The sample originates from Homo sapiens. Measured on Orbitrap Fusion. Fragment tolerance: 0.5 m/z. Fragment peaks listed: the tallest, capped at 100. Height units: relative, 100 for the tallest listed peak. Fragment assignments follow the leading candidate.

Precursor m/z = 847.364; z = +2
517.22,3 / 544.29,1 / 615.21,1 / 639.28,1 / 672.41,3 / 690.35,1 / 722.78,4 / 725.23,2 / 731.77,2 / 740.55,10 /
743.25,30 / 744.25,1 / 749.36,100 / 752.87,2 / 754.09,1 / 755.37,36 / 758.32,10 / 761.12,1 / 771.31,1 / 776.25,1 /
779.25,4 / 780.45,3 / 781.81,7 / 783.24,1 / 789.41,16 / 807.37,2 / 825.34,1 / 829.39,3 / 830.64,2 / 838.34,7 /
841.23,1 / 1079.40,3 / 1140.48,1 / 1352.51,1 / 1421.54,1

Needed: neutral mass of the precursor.
1692.713 Da, i.e. (m/z − 1.00728) × 2.

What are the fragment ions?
{"517.22": "y4-H3PO4", "615.21": "y4", "672.41": "b5", "743.25": "y6-H3PO4", "755.37": "b6-H3PO4", "838.34": "parent-H2O 2+", "1079.40": "b8", "1421.54": "b11-H3PO4"}

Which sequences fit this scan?
[TMT6plex]-SGGLQT[Phospho]PEC[Carbamidomethyl]LS[Phospho]R
Confidence: 0.99

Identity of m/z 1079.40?
m/z 1079.40 is b8: the first 8 residues (SGGLQTPE), charge 1+.

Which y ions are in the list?
y4.